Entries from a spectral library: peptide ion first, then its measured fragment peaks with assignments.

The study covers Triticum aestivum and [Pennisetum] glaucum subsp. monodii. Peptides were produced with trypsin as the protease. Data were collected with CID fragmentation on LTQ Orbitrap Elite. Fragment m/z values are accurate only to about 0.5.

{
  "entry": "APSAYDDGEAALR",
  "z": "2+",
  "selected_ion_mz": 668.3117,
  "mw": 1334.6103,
  "x": [633.0, 846.5, 616.3, 637.7, 1009.4, 731.3, 1167.5, 847.4, 623.6, 636.2, 1080.6, 625.3, 455.2, 631.5, 628.2, 561.0, 732.5, 359.1, 1010.4, 605.3, 638.6, 641.3, 828.5, 534.5, 720.4, 533.7, 611.5, 619.5, 610.3, 640.4, 430.4, 614.2, 559.5, 545.3, 592.5, 593.7, 456.4, 462.3, 529.3, 1081.4, 575.1, 299.2, 503.2, 571.3, 589.0, 776.5, 413.1, 372.3, 577.4, 933.6, 572.2, 491.4, 606.2, 401.2, 288.1, 508.1, 329.1, 550.9, 327.3, 531.3, 602.7, 627.3, 566.7, 630.4],
  "RelativeIntensity": [1000, 593, 373, 275, 262, 242, 212, 177, 170, 161, 148, 146, 146, 135, 121, 119, 117, 117, 114, 113, 112, 108, 107, 106, 102, 93, 92, 92, 91, 83, 83, 82, 81, 80, 80, 80, 79, 79, 78, 78, 78, 78, 76, 75, 73, 72, 70, 70, 70, 69, 69, 68, 68, 62, 62, 62, 60, 60, 60, 59, 59, 59, 59, 59],
  "ion": ["y12 2+", "y8", "y6", "", "y9", "y7", "y11", "y8 isotope", "", "", "y10", "", "", "", "", "", "y7 isotope", "y3", "y9 isotope", "b6", "", "", "", "", "b7", "", "", "", "", "", "y4", "", "", "", "", "", "", "a5", "", "y10 isotope", "", "a4", "", "", "", "", "", "", "", "", "", "", "", "", "y2", "", "", "", "b4", "", "", "", "", ""]
}
Est. probability: 0.99

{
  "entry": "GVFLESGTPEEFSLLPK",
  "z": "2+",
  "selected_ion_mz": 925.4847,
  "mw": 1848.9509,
  "x": [1059.8, 958.0, 773.4, 1060.6, 1607.7, 1606.7, 774.5, 1304.6, 882.4, 1218.7, 1217.7, 885.3, 1433.7, 1037.7, 938.9, 861.5, 830.7, 571.3, 1160.8, 729.5, 897.3, 708.2, 894.4, 1305.6, 645.7, 767.1, 872.6, 881.4, 886.7, 891.4, 1080.3, 791.4, 864.2, 1158.4, 892.6, 1590.1, 700.5, 1000.3, 1293.8, 866.8, 860.3, 879.0, 778.2, 831.7, 1050.4, 1027.5, 563.4, 843.0, 1057.8, 817.9, 893.4, 794.6, 1210.7, 854.7, 991.8, 999.2, 829.8, 704.6, 756.5, 1434.8, 1144.9, 852.8, 1093.7, 695.4],
  "RelativeIntensity": [1000, 569, 438, 346, 230, 213, 209, 202, 190, 185, 170, 169, 163, 144, 143, 139, 135, 132, 129, 127, 120, 119, 117, 117, 116, 116, 113, 111, 107, 106, 104, 103, 102, 101, 96, 96, 92, 92, 90, 87, 86, 85, 83, 82, 81, 81, 81, 81, 80, 80, 80, 79, 79, 78, 78, 78, 77, 77, 76, 75, 72, 72, 72, 71],
  "ion": ["y9", "", "b8-H2O", "y9 isotope", "b15 isotope", "b15", "b8-H2O isotope", "y12", "", "", "y11", "", "y13", "", "", "", "", "", "y10", "", "y16 2+", "", "", "y12 isotope", "", "", "", "", "", "", "", "b8", "", "", "", "", "", "", "", "", "", "", "", "", "", "", "", "", "", "", "", "", "", "", "", "", "", "y6", "", "y13 isotope", "", "", "", ""]
}
Est. probability: 0.99

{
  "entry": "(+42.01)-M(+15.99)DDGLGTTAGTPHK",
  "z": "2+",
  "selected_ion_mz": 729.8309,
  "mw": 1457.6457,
  "x": [869.5, 697.9, 686.5, 665.4, 687.4, 477.2, 870.8, 635.7, 381.2, 812.6, 610.3, 699.5, 425.3, 539.5, 668.4, 669.5, 703.1, 626.6, 614.7, 288.2, 666.3, 688.5, 851.6, 693.7, 565.6, 685.4, 832.5, 690.8, 583.3, 689.4, 813.3, 694.5, 629.4, 663.3, 676.7, 520.5, 698.6, 670.7, 572.0, 695.6, 700.4, 312.2, 647.4, 529.4, 555.4, 578.2, 457.3, 655.3, 902.6, 1040.6, 478.3, 522.1, 590.4, 426.3, 677.7, 528.4, 601.5, 363.2, 511.4, 611.3, 680.2, 521.2, 544.5, 543.2],
  "RelativeIntensity": [1000, 699, 594, 518, 516, 419, 372, 372, 354, 270, 250, 245, 215, 209, 203, 188, 187, 176, 173, 166, 164, 164, 157, 151, 149, 141, 135, 135, 133, 132, 132, 132, 127, 127, 125, 124, 124, 123, 122, 121, 119, 114, 113, 112, 112, 110, 107, 107, 107, 103, 103, 100, 99, 97, 97, 96, 95, 94, 93, 91, 90, 90, 89, 87],
  "ion": ["y9", "", "", "", "", "b4", "", "y13 2+", "y3", "y8", "y6", "", "", "y5", "", "", "", "", "", "", "", "", "", "", "", "", "", "", "", "", "", "", "b6-H2O", "", "", "y11 2+", "", "", "", "", "", "", "b6", "", "", "", "", "", "", "", "b4 isotope", "", "b5", "", "", "", "", "", "", "y6 isotope", "", "", "", ""]
}
Est. probability: 0.99

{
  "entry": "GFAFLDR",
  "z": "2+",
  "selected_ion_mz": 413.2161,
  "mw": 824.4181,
  "x": [621.4, 550.3, 205.0, 177.0, 276.0, 622.4, 290.1, 174.9, 551.3, 120.0, 311.1, 536.3, 378.2, 231.0, 423.2, 384.9, 508.5, 377.1, 177.9, 307.2, 324.1, 386.3, 206.1, 368.3, 277.3, 330.6, 219.0, 203.0, 651.5, 251.0, 369.3, 229.1, 367.1, 191.0, 424.4, 176.0, 360.2, 157.1, 537.3, 204.0, 211.2, 232.1],
  "RelativeIntensity": [1000, 725, 459, 340, 293, 181, 122, 114, 111, 88, 80, 79, 67, 65, 55, 42, 33, 26, 24, 21, 20, 19, 19, 19, 18, 18, 17, 16, 16, 16, 15, 14, 13, 13, 12, 12, 11, 11, 11, 10, 10, 10],
  "ion": ["y5", "y4", "b2", "a2", "b3", "y5 isotope", "y2", "y1", "y4 isotope", "F immonium", "y5 2+", "b5", "", "", "b4", "", "", "", "", "", "", "", "", "", "", "", "", "", "", "", "", "", "", "", "b4 isotope", "", "", "", "b5 isotope", "", "", ""]
}
Est. probability: 0.99